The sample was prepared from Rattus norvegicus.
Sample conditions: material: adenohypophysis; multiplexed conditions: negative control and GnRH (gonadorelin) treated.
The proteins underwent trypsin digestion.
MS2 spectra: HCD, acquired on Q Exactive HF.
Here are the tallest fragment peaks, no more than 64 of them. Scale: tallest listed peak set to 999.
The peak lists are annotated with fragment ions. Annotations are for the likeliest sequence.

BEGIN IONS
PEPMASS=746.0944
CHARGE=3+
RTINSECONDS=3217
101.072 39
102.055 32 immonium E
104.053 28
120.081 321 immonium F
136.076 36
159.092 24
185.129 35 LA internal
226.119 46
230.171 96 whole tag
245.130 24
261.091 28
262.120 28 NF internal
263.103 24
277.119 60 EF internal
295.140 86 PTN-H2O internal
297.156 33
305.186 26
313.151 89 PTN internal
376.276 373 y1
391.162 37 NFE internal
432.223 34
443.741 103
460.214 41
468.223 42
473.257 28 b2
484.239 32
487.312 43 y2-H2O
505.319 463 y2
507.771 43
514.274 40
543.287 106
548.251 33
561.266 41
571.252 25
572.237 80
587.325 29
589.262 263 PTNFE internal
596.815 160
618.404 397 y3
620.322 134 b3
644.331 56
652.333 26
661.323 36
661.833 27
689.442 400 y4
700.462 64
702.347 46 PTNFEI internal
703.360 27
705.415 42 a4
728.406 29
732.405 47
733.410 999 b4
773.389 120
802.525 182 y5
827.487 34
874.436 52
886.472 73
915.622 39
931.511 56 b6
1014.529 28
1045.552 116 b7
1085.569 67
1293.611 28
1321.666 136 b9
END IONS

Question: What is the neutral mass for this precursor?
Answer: A neutral mass of 2235.261 Da follows from (m/z − 1.00728) × 3.

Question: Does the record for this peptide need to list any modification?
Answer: Yes, it has a TMT 6/10/11-plex tag on the N-terminus and a TMT 6/10/11-plex tag on K15.

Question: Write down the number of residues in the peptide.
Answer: The peptide is 15 residues long.

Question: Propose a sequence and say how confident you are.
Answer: (+229.16)-NEFIPTNFEILALEK(+229.16)
Chance of being right: 99%

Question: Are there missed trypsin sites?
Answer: There are none.

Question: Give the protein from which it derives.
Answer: Insulin-degrading enzyme (Ide, P35559), residues 528 to 542.